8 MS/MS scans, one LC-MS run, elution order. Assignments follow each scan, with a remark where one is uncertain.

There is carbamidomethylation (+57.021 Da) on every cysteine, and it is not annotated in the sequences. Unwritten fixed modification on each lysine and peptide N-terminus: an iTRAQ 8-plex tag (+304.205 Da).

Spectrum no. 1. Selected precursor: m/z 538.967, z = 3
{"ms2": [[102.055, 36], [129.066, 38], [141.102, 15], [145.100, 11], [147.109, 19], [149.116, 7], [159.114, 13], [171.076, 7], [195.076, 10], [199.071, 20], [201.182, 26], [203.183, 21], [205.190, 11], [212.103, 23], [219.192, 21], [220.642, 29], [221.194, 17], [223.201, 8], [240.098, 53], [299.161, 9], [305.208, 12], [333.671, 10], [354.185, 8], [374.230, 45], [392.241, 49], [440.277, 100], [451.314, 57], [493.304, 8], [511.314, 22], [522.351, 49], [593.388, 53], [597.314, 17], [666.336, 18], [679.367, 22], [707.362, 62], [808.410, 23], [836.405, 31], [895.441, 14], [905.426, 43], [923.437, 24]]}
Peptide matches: {"Q(-nh3)QYESVAAK": "35%", "QQ(-nh3)YESVAAK": "35%", "something unlisted": "30%"}
Fragment annotation (best match): 102.055 -> E immonium, 305.208 -> tag ion, 451.314 -> y1, 522.351 -> y2, 593.388 -> y3, 679.367 -> a3, 707.362 -> b3, 808.410 -> a4, 836.405 -> b4, 895.441 -> a5, 905.426 -> b5-H2O, 923.437 -> b5

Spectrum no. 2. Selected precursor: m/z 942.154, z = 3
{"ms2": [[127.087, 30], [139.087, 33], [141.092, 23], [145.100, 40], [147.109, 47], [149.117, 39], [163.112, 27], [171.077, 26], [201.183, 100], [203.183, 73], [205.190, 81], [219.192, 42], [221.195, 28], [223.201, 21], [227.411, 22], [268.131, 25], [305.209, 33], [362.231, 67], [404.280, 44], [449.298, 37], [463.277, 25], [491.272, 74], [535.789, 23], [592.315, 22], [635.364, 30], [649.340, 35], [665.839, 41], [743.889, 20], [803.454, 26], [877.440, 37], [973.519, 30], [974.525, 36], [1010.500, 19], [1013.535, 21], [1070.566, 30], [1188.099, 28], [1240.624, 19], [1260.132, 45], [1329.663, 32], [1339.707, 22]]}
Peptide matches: {"GETGPAGRP(ox)GEVGPP(ox)GPP(ox)GPAGEK": "30%", "something unlisted": "70%"}
Fragment annotation: 305.209 -> tag ion, 362.231 -> b1, 463.277 -> a2, 491.272 -> b2, 592.315 -> b3, 649.340 -> b4, 1010.500 -> b19²⁺, 1013.535 -> b8-NH3, 1329.663 -> b11, 1339.707 -> y11

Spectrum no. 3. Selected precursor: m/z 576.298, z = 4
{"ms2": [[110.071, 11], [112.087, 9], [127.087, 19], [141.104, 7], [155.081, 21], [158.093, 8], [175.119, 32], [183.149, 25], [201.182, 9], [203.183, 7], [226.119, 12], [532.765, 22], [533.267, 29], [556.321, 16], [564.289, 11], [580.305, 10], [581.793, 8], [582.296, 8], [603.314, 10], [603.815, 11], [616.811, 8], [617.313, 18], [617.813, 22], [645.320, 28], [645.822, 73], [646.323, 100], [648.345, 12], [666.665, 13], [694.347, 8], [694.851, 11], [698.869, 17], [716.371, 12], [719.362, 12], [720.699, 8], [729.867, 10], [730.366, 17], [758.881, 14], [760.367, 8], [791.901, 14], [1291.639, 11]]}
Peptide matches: unassigned

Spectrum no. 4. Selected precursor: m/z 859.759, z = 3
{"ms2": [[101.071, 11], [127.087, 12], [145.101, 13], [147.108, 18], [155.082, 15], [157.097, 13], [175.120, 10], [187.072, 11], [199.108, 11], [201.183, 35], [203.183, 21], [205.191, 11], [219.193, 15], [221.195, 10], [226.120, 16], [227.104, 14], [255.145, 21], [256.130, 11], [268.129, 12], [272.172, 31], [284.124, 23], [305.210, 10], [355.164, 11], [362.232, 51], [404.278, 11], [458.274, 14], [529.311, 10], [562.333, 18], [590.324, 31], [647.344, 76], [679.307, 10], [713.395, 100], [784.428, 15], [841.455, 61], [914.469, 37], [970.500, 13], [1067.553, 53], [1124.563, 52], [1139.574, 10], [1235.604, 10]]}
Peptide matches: {"GPMGPP(ox)GPQGEQGPEGAP(ox)AASVPR": "70%", "something unlisted": "30%"}
Fragment annotation: 101.071 -> Q immonium, 127.087 -> internal-GP-CO, 155.082 -> internal-GP, 175.120 -> y1, 187.072 -> internal-GE, 199.108 -> internal-PE-CO, 226.120 -> internal-PQ, 227.104 -> internal-PE, 255.145 -> y2-NH3, 256.130 -> internal-AP(ox)A, 268.129 -> internal-GPP(ox), 272.172 -> y2, 284.124 -> internal-GPE, 355.164 -> internal-PEGA, 362.232 -> b1, 458.274 -> y4, 529.311 -> y5, 562.333 -> a3, 590.324 -> b3, 647.344 -> b4, 713.395 -> y7, 784.428 -> y8, 841.455 -> y9, 914.469 -> b7, 970.500 -> y10, 1067.553 -> y11, 1124.563 -> y12, 1139.574 -> b9, 1235.604 -> y13-NH3

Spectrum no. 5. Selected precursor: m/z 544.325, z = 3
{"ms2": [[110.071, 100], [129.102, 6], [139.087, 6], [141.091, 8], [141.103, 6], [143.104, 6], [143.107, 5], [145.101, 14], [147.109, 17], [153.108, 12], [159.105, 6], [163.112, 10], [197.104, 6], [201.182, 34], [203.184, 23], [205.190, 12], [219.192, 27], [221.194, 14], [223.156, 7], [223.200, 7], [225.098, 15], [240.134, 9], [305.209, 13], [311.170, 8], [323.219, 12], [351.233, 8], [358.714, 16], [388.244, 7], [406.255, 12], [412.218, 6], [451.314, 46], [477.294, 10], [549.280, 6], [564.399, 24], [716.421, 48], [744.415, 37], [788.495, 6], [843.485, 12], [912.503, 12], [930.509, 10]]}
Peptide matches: {"TAD(-h2o)GIVSHLK": "85%", "something unlisted": "15%"}
Chemical formula: C59[13C]14H123N19[15N]2O20
Theoretical neutral mass: 1629.9664 Da
Bond coverage: 7 of 9
From protein: Protein disulfide-isomerase (Pdia3, D3K382)
Protein positions: 120-129
Taxon: Capra hircus
Fragment annotation: 110.071 -> H immonium, 197.104 -> internal-SH-CO, 225.098 -> internal-SH, 305.209 -> tag ion, 351.233 -> y3²⁺, 406.255 -> b1, 451.314 -> y1, 477.294 -> b2, 564.399 -> y2, 716.421 -> a5, 744.415 -> b5, 788.495 -> y4, 843.485 -> b6, 912.503 -> b7-H2O, 930.509 -> b7

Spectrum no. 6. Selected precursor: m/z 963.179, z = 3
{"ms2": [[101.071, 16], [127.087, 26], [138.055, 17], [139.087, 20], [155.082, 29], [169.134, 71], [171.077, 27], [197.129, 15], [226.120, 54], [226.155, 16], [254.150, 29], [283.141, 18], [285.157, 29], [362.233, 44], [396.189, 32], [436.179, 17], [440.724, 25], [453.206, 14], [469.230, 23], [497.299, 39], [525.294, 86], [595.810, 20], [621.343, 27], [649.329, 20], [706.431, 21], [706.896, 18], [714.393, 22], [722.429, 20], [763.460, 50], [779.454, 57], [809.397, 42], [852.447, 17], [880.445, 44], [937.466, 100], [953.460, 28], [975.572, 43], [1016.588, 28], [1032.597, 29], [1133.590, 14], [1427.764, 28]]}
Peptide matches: {"GYP(ox)GNAGPVGAAGAP(ox)GPQGPVGP(ox)TGK": "20%", "GYP(ox)GNAGPVGAAGAP(ox)GPQGP(ox)VGPTGK": "15%", "something unlisted": "65%"}
Fragment annotation (best match): 101.071 -> Q immonium, 127.087 -> internal-GP-CO, 155.082 -> internal-GP, 169.134 -> internal-PV-CO, 171.077 -> internal-P(ox)G, 197.129 -> internal-PV, 226.120 -> internal-PQ, 254.150 -> internal-GPV, 283.141 -> internal-GPQ, 362.233 -> b1, 396.189 -> internal-P(ox)GPQ, 453.206 -> internal-P(ox)GPQG, 497.299 -> a2, 525.294 -> b2, 714.393 -> y12²⁺, 722.429 -> y4, 779.454 -> y5, 809.397 -> b5, 852.447 -> a6, 880.445 -> b6, 937.466 -> b7, 975.572 -> y7, 1032.597 -> y8, 1133.590 -> b9, 1427.764 -> y12

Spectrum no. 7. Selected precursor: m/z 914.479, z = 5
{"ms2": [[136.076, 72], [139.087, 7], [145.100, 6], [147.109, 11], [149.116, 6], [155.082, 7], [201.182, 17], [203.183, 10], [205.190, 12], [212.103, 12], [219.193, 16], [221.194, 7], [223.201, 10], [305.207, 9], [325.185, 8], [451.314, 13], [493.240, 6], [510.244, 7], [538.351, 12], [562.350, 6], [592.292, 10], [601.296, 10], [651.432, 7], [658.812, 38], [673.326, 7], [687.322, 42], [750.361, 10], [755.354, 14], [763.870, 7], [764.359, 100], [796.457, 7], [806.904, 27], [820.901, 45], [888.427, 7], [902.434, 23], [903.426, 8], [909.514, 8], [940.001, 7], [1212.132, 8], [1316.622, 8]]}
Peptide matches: {"SLGPHSCSAN(deam)GPGLYLVQGPNLYCYKDVEELSK picked at isotope +2": "90%"}
Chemical formula: C181[13C]21H317N50[15N]3O62S2
Theoretical neutral mass: 4565.3339 Da
Bond coverage: 14 of 32
Fragment annotation: 136.076 -> Y immonium, 155.082 -> internal-GP, 212.103 -> internal-PN, 325.185 -> internal-PNL, 451.314 -> y1, 538.351 -> y2, 562.350 -> b3, 592.292 -> b9-H2O²⁺, 601.296 -> b9²⁺, 651.432 -> y3, 658.812 -> b10²⁺, 687.322 -> b11²⁺, 755.354 -> b13-H2O²⁺, 764.359 -> b13²⁺, 796.457 -> b5, 820.901 -> b14²⁺, 902.434 -> b15²⁺, 909.514 -> y5, 940.001 -> y10²⁺, 1212.132 -> y15²⁺, 1316.622 -> b10

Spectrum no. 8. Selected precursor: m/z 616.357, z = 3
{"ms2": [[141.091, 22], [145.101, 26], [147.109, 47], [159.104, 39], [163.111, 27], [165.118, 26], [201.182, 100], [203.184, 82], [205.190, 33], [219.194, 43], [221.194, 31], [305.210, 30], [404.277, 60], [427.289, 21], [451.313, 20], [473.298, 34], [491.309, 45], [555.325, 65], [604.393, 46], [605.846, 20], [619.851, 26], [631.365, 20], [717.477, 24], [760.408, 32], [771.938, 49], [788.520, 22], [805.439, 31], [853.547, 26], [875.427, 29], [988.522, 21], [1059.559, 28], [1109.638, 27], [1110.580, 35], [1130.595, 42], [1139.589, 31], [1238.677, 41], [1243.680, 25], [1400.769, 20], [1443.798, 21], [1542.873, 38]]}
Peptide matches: {"VSILAAIDEASK + a sodium ion in place of a proton (+21.982 Da) (site open)": "90%"}
Fragment annotation: 305.210 -> tag ion, 404.277 -> b1, 451.313 -> y1, 473.298 -> b2-H2O, 491.309 -> b2, 604.393 -> b3, 717.477 -> b4, 788.520 -> b5, 875.427 -> y5, 988.522 -> y6, 1059.559 -> y7, 1109.638 -> b8, 1130.595 -> y8, 1238.677 -> b9, 1243.680 -> y9, 1443.798 -> y11

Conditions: Taxon: Capra hircus. Sample details: strain: Anhui white goat; material: ovary; itraq mix: prepubertal and pubertal ovaries. Cleaved with trypsin. Measured on Q Exactive HF.